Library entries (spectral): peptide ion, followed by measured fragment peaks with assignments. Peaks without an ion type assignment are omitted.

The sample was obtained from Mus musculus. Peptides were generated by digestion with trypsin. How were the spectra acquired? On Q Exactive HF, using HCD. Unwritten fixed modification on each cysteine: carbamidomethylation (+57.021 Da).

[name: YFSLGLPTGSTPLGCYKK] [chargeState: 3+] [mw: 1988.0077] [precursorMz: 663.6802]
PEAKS
120.081(490) "Imm-F"
129.103(151) "y1-18"
130.087(49) "y1-17"
136.076(999) "Imm-Y"
143.118(63) "LG-28 internal"
147.113(74) "y1"
171.113(119) "LG internal"
173.129(244) "SL-28 internal"
181.097(40) "PT-18 internal"
183.150(65) "LP-28 internal"
199.108(82) "PT internal"
201.124(164) "SL internal"
211.144(34) "LP internal"
218.060(29) "GC internal"
235.108(32) "FS internal"
238.118(53) "PTG-18 internal"
240.135(29) "SLG-18 internal"
256.129(38) "PTG internal"
258.145(348) "SLG internal"
268.166(28) "GLP internal"
275.207(32) "y2"
283.144(548) "a2"
292.166(48) "YK internal"
311.139(130) "b2"
343.161(26) "PTGS internal"
380.161(97) "b3-18"
398.172(59) "b3"
428.196(39) "PLGC internal"
438.272(34) "y3"
591.262(30) "PLGCY internal"
598.301(26) "y4"
654.836(52) "y12^2"
655.327(137) "y5"
719.357(63) "PLGCYK internal"
768.409(41) "y6"
865.462(339) "y7"
966.509(43) "y8"
1053.543(30) "y9"
1110.563(110) "y10"
1211.610(64) "y11"
1212.613(75) "y11 isotope"
1290.655(26) "y12-18"
1308.663(170) "y12"
1309.666(184) "y12 isotope"
Probability: 0.99

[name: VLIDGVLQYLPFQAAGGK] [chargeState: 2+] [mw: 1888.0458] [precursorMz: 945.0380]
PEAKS
120.081(577) "Imm-F"
129.103(407) "y1-18"
130.087(128) "y1-17"
136.076(391) "Imm-Y"
147.113(165) "y1"
185.165(546) "a2"
200.104(120) "QA internal"
201.124(172) "ID-28 internal"
213.160(510) "b2"
217.134(113) "PF-28 internal"
229.119(197) "ID internal"
242.150(248) "LQ internal"
244.130(97) "y3-17"
245.129(138) "PF internal"
261.156(198) "y3"
270.182(98) "GVL internal"
272.124(481) "DGV internal"
286.140(251) "IDG internal"
332.193(209) "y4"
342.203(112) "LID internal"
373.188(348) "PFQ internal"
385.208(361) "IDGV internal"
403.231(274) "y5"
405.214(174) "LQY internal"
444.225(216) "PFQA internal"
470.298(95) "a5"
498.294(157) "b5"
514.262(101) "y6-17"
515.264(144) "PFQAA internal"
531.289(131) "y6"
597.362(115) "b6"
775.411(999) "y8"
888.496(262) "y9"
1051.557(195) "y10"
1292.701(99) "y12"
Probability: 0.99

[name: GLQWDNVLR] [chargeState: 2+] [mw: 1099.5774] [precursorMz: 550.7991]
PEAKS
143.118(553) "a2"
158.093(230) "y1-17"
171.113(253) "b2"
175.119(999) "y1"
271.177(295) "a3"
288.203(346) "y2"
456.739(118) "y7-18^2"
501.315(438) "y4"
616.342(338) "y5"
802.423(557) "y6"
913.452(110) "y7-17"
930.480(123) "y7"
Probability: 0.99